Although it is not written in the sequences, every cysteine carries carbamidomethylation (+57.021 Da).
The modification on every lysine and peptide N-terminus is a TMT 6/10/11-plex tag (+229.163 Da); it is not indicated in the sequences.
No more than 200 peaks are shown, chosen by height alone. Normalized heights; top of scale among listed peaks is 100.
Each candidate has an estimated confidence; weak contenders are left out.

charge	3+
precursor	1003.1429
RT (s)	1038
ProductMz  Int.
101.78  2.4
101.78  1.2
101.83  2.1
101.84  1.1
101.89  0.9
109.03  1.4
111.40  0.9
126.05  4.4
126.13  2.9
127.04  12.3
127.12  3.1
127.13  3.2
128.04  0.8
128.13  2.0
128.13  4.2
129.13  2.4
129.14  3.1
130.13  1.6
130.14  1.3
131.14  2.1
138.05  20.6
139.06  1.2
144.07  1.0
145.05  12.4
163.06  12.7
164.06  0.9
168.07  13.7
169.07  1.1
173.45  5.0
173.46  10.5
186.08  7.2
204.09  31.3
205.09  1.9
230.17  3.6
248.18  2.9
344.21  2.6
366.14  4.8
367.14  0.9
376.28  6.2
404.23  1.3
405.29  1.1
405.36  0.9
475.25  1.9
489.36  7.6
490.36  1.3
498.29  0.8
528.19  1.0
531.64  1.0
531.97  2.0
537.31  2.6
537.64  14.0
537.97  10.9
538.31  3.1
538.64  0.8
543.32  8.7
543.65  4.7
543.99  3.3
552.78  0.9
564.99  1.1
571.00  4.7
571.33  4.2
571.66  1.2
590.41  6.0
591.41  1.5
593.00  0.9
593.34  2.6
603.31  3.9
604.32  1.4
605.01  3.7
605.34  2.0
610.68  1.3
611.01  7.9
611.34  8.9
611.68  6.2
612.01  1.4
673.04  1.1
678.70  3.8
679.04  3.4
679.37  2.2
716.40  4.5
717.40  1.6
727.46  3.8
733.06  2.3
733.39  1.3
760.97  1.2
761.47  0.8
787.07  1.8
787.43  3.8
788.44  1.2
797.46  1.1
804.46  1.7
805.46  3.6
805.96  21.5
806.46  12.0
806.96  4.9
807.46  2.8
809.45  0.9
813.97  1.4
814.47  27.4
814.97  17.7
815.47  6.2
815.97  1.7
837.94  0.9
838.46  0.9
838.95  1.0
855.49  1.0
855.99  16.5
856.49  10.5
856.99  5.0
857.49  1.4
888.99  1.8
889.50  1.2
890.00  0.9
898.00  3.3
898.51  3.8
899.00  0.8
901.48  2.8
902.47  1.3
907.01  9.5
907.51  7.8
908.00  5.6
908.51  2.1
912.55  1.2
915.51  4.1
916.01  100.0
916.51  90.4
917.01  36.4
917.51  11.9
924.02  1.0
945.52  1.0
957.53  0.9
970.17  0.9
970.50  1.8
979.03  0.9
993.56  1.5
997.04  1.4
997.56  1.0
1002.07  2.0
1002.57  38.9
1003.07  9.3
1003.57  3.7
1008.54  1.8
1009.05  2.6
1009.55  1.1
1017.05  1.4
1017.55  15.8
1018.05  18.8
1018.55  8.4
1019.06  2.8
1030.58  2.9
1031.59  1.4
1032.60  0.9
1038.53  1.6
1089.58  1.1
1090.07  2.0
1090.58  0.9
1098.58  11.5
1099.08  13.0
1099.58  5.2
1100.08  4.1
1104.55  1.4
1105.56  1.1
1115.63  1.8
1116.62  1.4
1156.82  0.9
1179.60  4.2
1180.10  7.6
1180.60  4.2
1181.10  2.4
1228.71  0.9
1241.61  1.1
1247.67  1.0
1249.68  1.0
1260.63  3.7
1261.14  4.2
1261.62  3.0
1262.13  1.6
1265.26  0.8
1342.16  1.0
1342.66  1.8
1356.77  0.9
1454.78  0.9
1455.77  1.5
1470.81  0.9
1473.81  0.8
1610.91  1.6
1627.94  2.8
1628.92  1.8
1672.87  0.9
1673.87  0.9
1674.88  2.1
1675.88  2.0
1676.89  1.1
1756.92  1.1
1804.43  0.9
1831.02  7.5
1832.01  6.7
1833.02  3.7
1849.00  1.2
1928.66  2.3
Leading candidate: NMQIAN[Glycan:HexNAc2Hex6]HTLK picked at isotope +1
How sure: 90%
Close rivals: n/a
Molecular formula: C117[13C]8H210N20[15N]2O59S
Share of listed intensity explained: 62%
Backbone bonds with an ion: 9 of 9
Protein: Angiotensin-converting enzyme (ACE, P12821)
Position in protein: 690-699
Measured neutral mass: 3006.407 Da (M+1 peak)
Residues the ladder does not order: none
Fragment matches: 376.28: y1, 489.36: y2, 590.41: y3, 727.46: y4, 912.55: y6, 344.21: b1, 475.25: b2, 603.31: b3, 716.40: b4, 787.43: b5, 901.48: b6, 1038.53: b7, 138.05: HexNAc fragment, 168.07: HexNAc-2H2O, 186.08: HexNAc-H2O, 204.09: HexNAc, 366.14: HexHexNAc, 543.32: Y0+++, 611.01: Y1+++, 678.70: Y2+++, 814.47: Y0++, 916.01: Y1++, 1017.55: Y2++, 1098.58: Y3++, 1179.60: Y4++, 1260.63: Y5++, 1627.94: Y0, 1831.02: Y1, 230.17: cleaved tag, 126.13: reporter ion, 127.12: reporter ion, 127.13: reporter ion, 128.13: reporter ion, 128.13: reporter ion, 129.13: reporter ion, 129.14: reporter ion, 130.13: reporter ion, 130.14: reporter ion, 131.14: reporter ion, 139.06: HexNAc fragment 13C, 169.07: HexNAc-2H2O 13C, 205.09: HexNAc 13C, 367.14: HexHexNAc 13C, 490.36: y2 13C, 543.65: Y0+++ 13C, 543.99: Y0+++ 13C2, 591.41: y3 13C, 604.32: b3 13C, 611.34: Y1+++ 13C, 611.68: Y1+++ 13C2, 612.01: Y1+++ 13C3, 679.04: Y2+++ 13C, 679.37: Y2+++ 13C2, 717.40: b4 13C, 788.44: b5 13C, 814.97: Y0++ 13C, 815.47: Y0++ 13C2, 815.97: Y0++ 13C3, 916.51: Y1++ 13C, 917.01: Y1++ 13C2, 917.51: Y1++ 13C3, 1018.05: Y2++ 13C, 1018.55: Y2++ 13C2, 1019.06: Y2++ 13C3, 1099.08: Y3++ 13C, 1099.58: Y3++ 13C2, 1100.08: Y3++ 13C3, 1180.10: Y4++ 13C, 1180.60: Y4++ 13C2, 1181.10: Y4++ 13C3, 1261.14: Y5++ 13C, 1832.01: Y1 13C, 1833.02: Y1 13C2

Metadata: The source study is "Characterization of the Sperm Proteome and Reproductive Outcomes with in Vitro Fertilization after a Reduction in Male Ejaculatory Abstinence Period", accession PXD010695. This one is from Homo sapiens. The sample: material: sperm from semen; clinical group: normal. Cleavage enzyme: trypsin. Instrument and fragmentation method: Orbitrap Fusion, HCD.